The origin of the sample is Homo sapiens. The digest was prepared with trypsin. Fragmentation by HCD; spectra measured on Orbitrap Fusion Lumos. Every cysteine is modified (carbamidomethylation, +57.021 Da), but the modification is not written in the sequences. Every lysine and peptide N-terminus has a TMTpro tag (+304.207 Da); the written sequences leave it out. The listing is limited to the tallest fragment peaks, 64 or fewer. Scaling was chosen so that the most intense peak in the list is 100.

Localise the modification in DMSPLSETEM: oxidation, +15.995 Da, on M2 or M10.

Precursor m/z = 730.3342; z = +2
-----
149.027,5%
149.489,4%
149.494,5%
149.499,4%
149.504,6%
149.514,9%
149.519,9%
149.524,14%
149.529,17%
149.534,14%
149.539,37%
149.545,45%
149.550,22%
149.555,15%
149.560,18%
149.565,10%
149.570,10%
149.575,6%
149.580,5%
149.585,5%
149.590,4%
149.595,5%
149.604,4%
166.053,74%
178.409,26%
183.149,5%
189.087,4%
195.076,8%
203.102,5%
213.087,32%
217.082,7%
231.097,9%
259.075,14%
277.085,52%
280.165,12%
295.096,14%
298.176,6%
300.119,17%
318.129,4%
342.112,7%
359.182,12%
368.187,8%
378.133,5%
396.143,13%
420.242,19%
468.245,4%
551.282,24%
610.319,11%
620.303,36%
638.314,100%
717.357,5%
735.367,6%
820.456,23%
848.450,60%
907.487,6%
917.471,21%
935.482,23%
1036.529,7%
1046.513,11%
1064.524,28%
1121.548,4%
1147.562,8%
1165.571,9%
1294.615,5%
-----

M10 bears the modification, and the peptide is DMSPLSETEM[Oxidation]. M10, not M2, is consistent with y1 at 166.053, b3 at 638.314 and b5 at 848.450.

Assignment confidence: 99%
Marked peaks: y1 at 166.053, internal SE-CO at 189.087, internal SE at 217.082, y2-CH4SO at 231.097, y2-H2O at 277.085, internal SPL-H2O at 280.165, y2 at 295.096, internal SPL at 298.176, internal SET-H2O at 300.119, internal SET at 318.129, y3-H2O at 378.133, y3 at 396.143, b1 at 420.242, b2 at 551.282, a3 at 610.319, b3-H2O at 620.303, b3 at 638.314, b4-H2O at 717.357, b4 at 735.367, a5 at 820.456, b5 at 848.450, a6 at 907.487, b6-H2O at 917.471, b6 at 935.482, a7 at 1036.529, b7-H2O at 1046.513, b7 at 1064.524, b8-H2O at 1147.562, b8 at 1165.571, b9 at 1294.615